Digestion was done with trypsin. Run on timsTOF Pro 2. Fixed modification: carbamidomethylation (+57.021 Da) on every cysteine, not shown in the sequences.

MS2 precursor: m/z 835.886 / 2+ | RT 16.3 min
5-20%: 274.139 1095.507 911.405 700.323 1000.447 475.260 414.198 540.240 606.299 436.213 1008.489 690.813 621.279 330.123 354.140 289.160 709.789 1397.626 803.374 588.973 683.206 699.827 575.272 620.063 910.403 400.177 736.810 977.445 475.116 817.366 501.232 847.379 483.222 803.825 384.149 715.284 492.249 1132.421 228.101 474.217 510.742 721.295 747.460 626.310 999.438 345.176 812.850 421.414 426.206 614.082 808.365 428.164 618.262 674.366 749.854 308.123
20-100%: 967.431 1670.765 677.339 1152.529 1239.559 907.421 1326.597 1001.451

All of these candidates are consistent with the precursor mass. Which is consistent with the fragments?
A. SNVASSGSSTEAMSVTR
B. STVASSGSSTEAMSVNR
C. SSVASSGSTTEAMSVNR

C fits best.

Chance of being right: 0.99
Fragment ions:
* 274.139 = b3
* 289.160 = y2
* 345.176 = b4
* 414.198 = b5-H2O
* 475.260 = y4
* 501.232 = b6-H2O
* 606.299 = y5
* 677.339 = y6
* 690.813 = y14-NH3++
* 847.379 = b10-H2O
* 907.421 = y8
* 1095.507 = y10
* 1152.529 = y11
* 1239.559 = y12
* 1326.597 = y13
* 1397.626 = y14
* 1670.765 = parent